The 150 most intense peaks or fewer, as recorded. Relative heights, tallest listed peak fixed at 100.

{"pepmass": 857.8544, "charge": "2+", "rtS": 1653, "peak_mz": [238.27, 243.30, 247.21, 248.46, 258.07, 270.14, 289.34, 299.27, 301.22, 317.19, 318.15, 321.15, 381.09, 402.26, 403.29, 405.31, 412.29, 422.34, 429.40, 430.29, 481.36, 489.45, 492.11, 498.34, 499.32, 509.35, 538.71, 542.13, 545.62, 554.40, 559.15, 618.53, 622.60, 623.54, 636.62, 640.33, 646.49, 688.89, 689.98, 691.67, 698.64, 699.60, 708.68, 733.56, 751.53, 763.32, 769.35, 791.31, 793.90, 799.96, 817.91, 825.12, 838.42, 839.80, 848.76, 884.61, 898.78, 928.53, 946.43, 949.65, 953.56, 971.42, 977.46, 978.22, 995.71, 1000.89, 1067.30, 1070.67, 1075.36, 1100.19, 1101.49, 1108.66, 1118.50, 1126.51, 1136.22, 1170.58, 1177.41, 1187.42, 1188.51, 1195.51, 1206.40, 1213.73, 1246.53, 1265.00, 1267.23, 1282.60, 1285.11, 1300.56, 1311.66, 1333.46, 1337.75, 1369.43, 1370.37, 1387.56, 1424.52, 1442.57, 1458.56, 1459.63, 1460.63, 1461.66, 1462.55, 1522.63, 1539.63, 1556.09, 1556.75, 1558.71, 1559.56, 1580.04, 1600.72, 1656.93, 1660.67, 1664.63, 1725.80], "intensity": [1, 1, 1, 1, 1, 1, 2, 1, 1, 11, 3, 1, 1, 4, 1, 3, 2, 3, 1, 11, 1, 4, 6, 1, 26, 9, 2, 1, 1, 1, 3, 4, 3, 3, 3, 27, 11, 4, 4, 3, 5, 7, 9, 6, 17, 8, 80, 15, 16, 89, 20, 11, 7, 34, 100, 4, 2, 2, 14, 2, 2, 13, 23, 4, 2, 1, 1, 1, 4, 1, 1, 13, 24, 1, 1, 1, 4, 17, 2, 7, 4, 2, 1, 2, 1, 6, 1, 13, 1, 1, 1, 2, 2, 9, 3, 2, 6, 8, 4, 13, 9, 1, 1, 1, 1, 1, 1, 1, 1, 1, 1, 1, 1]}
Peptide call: (tmt)-SLS(ph)FSDEMSSC(cam)R, probability 0.98
Molecular formula: C63[13C]4H109N17[15N]O28PS2
Calculated monoisotopic mass: 1713.6942 Da
Error: +0.0 ppm
Matched intensity: 52%
Backbone bonds with an ion: 7 of 11
Neutral mass: 1713.694 Da
Interpreted peaks:
y3	422.34
y4	509.35
y5	640.33
y6	769.35
y8	971.42
y9	1118.50
b2	430.29
b6	946.43
b7	1075.36
b8	1206.40
y3-NH3	405.31
y10-H3PO4	1187.42
y11-H3PO4	1300.56
b3-H3PO4	499.32
b4-H3PO4	646.49
b5-H3PO4	733.56
b6-H2O	928.53
b7-H3PO4	977.46
b8-H3PO4	1108.66
b9-H3PO4	1195.51
b10-H3PO4	1282.60
b11-H3PO4	1442.57
a1	289.34
a2	402.26
b1 or y2-H2O	317.19
prec-H2O 2+	848.76

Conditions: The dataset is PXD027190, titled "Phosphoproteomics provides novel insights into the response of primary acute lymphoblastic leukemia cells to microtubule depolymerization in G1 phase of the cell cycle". The sample derives from Homo sapiens. The study asks which protein expression and phosphorylation changes follow microtubule depolymerization by vincristine in G1-phase primary acute lymphoblastic leukemia cells. Elutriated G1 cells were treated with vehicle or vincristine for 12 h, with or without palbociclib pretreatment to block death induction, in biological triplicate and measured by TMT-multiplexed phosphoproteomics and total proteomics. Conditions of this sample: strain: ALL-5 primary acute lymphoblastic leukemia cells; material: cells (G1 phase, elutriated); health: acute lymphoblastic leukemia; medium: Iscove's Modified Dulbecco's Medium with supplements; extract: phosphopeptide enriched (TiO2 and Fe-NTA). Cleavage enzyme: trypsin. Instrument = Orbitrap Fusion Lumos. MS2 resolution: low (0.5 m/z tolerance).